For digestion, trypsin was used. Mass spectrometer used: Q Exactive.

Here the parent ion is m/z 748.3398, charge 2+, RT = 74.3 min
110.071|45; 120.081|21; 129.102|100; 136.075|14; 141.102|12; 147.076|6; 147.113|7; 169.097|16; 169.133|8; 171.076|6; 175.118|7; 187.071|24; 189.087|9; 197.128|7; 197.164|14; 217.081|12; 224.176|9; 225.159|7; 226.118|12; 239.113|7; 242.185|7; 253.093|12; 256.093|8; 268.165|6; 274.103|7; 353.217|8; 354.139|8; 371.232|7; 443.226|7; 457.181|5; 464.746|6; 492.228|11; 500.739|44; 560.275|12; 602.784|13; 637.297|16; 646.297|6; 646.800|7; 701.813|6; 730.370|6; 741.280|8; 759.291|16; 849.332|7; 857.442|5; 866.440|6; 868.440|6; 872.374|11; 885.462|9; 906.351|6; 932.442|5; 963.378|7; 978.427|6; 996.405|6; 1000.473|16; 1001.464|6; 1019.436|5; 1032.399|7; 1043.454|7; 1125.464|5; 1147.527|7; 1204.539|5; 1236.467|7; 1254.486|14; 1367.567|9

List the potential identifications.
KLEEFTHDFGSEG (high)

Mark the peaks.
- 110.071: imm(H)
- 120.081: imm(F)
- 187.071: y2-H2O
- 189.087: int. SE-CO
- 217.081: int. SE
- 224.176: b2-H2O
- 225.159: b2-NH3
- 239.113: int. TH
- 242.185: b2
- 253.093: int. HD
- 274.103: y3-H2O
- 353.217: b3-H2O
- 354.139: int. THD
- 371.232: b3
- 443.226: b7^2
- 457.181: int. HDFG
- 492.228: b8-NH3^2
- 500.739: b8^2
- 602.784: b10^2
- 637.297: b11-H2O^2
- 646.297: b11^2
- 646.800: b11^2+i
- 701.813: b12-H2O^2
- 730.370: b6-H2O
- 849.332: y8
- 996.405: y9
- 1000.473: b8
- 1125.464: y10
- 1147.527: b9
- 1236.467: y11-H2O
- 1254.486: y11
- 1367.567: y12